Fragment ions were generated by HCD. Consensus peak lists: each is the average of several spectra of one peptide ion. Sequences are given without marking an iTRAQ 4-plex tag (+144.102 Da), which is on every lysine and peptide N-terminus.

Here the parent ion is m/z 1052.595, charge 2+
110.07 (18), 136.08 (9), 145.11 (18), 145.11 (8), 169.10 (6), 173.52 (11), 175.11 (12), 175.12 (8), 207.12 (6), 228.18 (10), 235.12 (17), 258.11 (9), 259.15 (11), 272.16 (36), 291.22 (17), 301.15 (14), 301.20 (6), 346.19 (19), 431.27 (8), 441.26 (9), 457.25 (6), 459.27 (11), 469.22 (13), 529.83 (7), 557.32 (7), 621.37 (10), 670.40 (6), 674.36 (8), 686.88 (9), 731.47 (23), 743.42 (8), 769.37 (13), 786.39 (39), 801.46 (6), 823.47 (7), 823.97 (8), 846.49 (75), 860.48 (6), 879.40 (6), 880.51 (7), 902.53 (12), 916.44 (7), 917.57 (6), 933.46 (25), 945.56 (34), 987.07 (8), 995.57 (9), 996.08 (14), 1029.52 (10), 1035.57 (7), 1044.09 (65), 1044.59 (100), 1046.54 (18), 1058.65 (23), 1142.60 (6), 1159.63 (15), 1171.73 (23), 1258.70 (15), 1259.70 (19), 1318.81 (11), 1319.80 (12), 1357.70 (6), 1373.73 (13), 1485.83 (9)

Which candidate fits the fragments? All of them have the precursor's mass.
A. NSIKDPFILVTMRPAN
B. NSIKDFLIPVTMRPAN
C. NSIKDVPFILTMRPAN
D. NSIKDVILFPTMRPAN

D fits best. Match counts for b and y ions: 11 for A, 11 for B, 13 for C and 19 for D.

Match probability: 99%
Labelled peaks: 145.11 = cleaved tag, 169.10 = PA internal, 259.15 = b1, 301.15 = y3, 346.19 = b2, 431.27 = a3, 441.26 = b3-H2O, 457.25 = y4, 459.27 = b3, 731.47 = b4, 769.37 = y7-NH3, 786.39 = y7, 823.47 = y13++, 823.97 = y13++ iso1, 846.49 = b5, 902.53 = b13++, 916.44 = y8-NH3, 917.57 = a6, 933.46 = y8, 945.56 = b6, 1029.52 = y9-NH3, 1044.09 = prec-NH3++, 1044.59 = prec-NH3++ iso1, 1046.54 = y9, 1058.65 = b7, 1142.60 = y10-NH3, 1159.63 = y10, 1171.73 = b8, 1258.70 = y11, 1259.70 = y11 iso1, 1318.81 = b9, 1319.80 = b9 iso1, 1373.73 = y12